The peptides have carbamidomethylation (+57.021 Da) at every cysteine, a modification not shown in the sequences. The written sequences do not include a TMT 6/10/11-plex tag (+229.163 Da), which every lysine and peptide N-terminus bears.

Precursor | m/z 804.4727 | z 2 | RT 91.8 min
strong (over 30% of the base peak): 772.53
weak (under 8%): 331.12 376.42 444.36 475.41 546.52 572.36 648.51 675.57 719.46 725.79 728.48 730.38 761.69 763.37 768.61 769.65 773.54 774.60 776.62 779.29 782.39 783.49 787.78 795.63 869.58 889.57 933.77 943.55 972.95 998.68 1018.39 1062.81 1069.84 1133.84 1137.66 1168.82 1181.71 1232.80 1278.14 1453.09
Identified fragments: 376.42 = y1, 546.52 = y3, 795.63 = precursor-H2O^2+, 1232.80 = b9
Call: TIQM[Oxidation]LTEAVK 0.99
Chemical formula: C65[13C]8H128N14[15N]2O21S | Share of listed intensity explained: 12% | Cleavages seen: 2 of 9 | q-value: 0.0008 | Source protein: Ryanodine receptor 2 (Ryr2, E9Q401) | Taxon: Mus musculus | Neutral mass: 1606.931 Da | Stretches of unproven order: T1-E7, A8-V9

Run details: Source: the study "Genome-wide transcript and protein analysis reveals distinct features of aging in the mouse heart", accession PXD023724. Source organism: Mus musculus. Whole hearts lysed in SDS buffer, reduced/alkylated, methanol/chloroform precipitated, Lys-C/trypsin digested, TMT 10-plex labelled, basic reversed-phase fractionated into 24 fractions, LC-MS/MS on Orbitrap Fusion. Proteins were cut into peptides with trypsin. Mass spectrometer: Orbitrap Fusion. Fragmentation method: CID. Fragment m/z values are accurate only to about 0.5.